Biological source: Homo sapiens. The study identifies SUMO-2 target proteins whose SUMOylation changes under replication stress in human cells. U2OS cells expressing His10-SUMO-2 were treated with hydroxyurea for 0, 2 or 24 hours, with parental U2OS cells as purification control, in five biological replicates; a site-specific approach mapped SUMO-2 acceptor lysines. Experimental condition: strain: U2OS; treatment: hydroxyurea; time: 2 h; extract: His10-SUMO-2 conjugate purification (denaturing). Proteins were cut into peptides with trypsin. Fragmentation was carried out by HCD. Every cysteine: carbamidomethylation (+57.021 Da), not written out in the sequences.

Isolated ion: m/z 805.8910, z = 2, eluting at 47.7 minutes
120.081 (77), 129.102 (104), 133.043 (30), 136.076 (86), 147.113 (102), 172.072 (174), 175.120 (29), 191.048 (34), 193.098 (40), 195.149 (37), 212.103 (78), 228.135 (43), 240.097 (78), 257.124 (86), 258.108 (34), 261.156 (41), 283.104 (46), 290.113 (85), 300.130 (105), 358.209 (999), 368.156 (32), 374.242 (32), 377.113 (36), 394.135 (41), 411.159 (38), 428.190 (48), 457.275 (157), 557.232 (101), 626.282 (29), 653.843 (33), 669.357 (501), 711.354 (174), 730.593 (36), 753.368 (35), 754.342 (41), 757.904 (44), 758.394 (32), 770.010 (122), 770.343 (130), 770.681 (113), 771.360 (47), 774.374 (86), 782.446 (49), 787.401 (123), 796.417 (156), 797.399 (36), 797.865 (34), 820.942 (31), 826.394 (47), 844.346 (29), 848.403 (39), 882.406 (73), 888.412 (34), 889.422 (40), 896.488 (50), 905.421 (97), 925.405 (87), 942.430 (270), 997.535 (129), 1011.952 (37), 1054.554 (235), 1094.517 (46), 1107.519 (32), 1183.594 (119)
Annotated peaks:
- 147.113: y1+ +K
- 261.156: y2+ +N
- 358.209: y3+ +P
- 457.275: y4+ +V
- 669.357: y6+ +PD
- 782.446: y7+ +L
- 896.488: y8+ +N
- 997.535: y9+ +T
- 1054.554: y10+ +G
- 1183.594: y11+ +E
- 172.072: b1+ +(+43.01)-Q
- 300.130: b2+ +Q
- 428.190: b3+ +Q
- 557.232: b4+ +E
- 942.430: b8+
- 129.102: y1-H2O+
- 711.354: y13-H2O++
- 283.104: b2-NH3+
- 411.159: b3-NH3+
- 925.405: b8-NH3+
- 212.103: int PN
- 228.135: int NL
- 240.097: int QE-H2O
- 257.124: int QQ
- 258.108: int QE
Interpretation: (+43.01)-QQQEGTNLPDVPNK, 0.99
Modified residues: carbamylation on the N-terminus | Molecular formula: C66H107N21O26 | Organism: Homo sapiens | Order not shown by the fragments: P9-D10